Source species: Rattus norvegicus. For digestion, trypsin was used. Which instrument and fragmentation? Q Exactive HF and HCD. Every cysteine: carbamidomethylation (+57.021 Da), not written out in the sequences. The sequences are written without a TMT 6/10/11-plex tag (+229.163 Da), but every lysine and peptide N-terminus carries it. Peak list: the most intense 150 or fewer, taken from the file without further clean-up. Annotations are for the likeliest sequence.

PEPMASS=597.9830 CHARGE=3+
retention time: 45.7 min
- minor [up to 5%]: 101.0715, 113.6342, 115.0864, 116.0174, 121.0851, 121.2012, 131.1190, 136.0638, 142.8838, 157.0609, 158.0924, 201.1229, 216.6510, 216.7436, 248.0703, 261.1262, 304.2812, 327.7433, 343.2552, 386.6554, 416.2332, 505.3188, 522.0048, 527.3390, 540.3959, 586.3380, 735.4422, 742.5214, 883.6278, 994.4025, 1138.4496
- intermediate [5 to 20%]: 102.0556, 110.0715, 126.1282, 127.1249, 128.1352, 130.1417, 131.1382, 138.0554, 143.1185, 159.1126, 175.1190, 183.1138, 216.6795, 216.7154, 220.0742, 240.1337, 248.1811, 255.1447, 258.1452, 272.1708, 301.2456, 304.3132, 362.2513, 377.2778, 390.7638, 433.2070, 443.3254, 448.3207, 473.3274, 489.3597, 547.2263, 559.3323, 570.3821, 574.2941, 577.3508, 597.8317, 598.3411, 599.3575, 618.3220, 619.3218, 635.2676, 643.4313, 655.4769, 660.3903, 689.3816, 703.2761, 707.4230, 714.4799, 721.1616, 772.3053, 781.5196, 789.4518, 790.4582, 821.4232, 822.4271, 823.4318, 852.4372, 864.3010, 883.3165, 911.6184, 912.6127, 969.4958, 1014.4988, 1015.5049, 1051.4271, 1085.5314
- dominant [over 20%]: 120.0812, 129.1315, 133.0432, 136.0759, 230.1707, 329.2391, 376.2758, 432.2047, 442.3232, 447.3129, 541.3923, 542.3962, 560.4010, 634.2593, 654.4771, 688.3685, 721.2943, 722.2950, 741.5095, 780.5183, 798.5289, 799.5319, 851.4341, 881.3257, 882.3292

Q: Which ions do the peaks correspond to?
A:
175.1190	y1
272.1708	y2
432.2047	y3
547.2263	y4
634.2593	y5
721.2943	y6
881.3257	y7
994.4025	y8
1051.4271	y9
1138.4496	y10
329.2391	b1
442.3232	b2
541.3923	b3
654.4771	b4
741.5095	b5
798.5289	b6
911.6184	b7
158.0924	y1-NH3
255.1447	y2-NH3
703.2761	y6-H2O
864.3010	y7-NH3
780.5183	b6-H2O
301.2456	a1
183.1138	internal LS-H2O
201.1229	internal LS
220.0742	internal CS-CO
240.1337	internal LSG-H2O
248.0703	internal CS
258.1452	internal LSG
133.0432	Imm-C(cam)
230.1707	whole tag
126.1282	reporter ion
127.1249	reporter ion
128.1352	reporter ion
129.1315	reporter ion
130.1417	reporter ion
131.1382	reporter ion
433.2070	y3+i
443.3254	b2+i
542.3962	b3+i
635.2676	y5+i
655.4769	b4+i
722.2950	y6+i
781.5196	b6-H2O+i
799.5319	b6+i
882.3292	y7+i

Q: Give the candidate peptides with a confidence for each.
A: VIVLSGLCSSDCPR
Assignment confidence: confident

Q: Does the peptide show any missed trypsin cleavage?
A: Zero.

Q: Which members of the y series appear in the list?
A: y1, y2, y3, y4, y5, y6, y7, y8, y9 and y10.

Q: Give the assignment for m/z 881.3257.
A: m/z 881.3257 corresponds to y7, i.e. the last 7 residues (CSSDCPR), charge 1+.